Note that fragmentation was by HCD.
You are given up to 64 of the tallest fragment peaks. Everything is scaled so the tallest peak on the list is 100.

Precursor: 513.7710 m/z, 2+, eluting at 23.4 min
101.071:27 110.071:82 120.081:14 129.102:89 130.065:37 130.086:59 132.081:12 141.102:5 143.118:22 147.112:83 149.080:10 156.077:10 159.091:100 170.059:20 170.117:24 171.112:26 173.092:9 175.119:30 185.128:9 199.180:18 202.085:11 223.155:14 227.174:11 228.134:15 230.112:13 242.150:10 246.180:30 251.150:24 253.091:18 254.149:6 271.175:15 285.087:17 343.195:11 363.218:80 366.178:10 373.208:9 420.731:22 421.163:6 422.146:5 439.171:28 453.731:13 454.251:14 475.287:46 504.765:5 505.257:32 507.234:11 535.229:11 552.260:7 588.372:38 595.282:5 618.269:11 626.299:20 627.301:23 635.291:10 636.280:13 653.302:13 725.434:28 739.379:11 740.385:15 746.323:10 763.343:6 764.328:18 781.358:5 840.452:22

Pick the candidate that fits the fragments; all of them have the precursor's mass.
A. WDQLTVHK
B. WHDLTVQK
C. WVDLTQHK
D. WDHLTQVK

Choice D (WDHLTQVK). b and y ions that find a matching peak: 5 for A, 8 for B, 3 for C and 12 for D.

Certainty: very high
Ion assignments: y1 (147.112) | y2 (246.180) | y4 (475.287) | y5 (588.372) | y6 (725.434) | y6++ (363.218) | y7 (840.452) | y7++ (420.731) | b3 (439.171) | b4 (552.260) | b5 (653.302) | b6 (781.358) | y1-H2O (129.102) | y1-NH3 (130.086) | b3-H2O (421.163) | b5-H2O (635.291) | b6-H2O (763.343) | b6-NH3 (764.328) | prec-H2O++ (504.765) | prec-NH3++ (505.257) | int. HL-CO (223.155) | int. QV (228.134) | int. TQ (230.112) | int. HL (251.150) | int. DH (253.091) | int. LTQ (343.195) | int. DHL (366.178) | immonium Q (101.071) | immonium H (110.071) | immonium W (159.091)